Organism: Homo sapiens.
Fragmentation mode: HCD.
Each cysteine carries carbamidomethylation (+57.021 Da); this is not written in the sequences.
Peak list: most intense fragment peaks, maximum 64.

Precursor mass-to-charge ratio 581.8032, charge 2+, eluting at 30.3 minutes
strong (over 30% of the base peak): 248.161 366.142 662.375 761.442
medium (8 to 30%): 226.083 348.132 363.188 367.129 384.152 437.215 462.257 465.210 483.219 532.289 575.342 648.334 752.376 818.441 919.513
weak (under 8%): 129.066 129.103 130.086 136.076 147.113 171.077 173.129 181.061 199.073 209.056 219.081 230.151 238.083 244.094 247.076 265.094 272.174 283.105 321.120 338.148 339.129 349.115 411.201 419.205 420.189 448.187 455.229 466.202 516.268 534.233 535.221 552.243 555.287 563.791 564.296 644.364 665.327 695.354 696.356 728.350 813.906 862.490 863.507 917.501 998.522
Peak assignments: y1 (147.113); y2 (248.161); y3 (363.188); y4 (462.257); y5 (575.342); y6 (662.375); y7 (761.442); y8 (862.490); y9 (919.513); b2 (244.094); y1-18 (129.103); y1-17 (130.086); y2-18 (230.151); y6-18 (644.364); b2-18 (226.083); b3-18 (283.105); b4-18 (384.152); b5-18 (483.219)
Rank 1: ENGTVSLVDTK
Confidence: confident, 99%
Modified residues: none
Elemental formula: C48H83N13O20
Calculated mass: 1161.5877 Da
Explained intensity: 55%
Cleavages seen: 9 of 10
Protein match: Methylosome protein WDR77 (WDR77, Q9BQA1)
Organism: Homo sapiens
Measured neutral mass: 1161.592 Da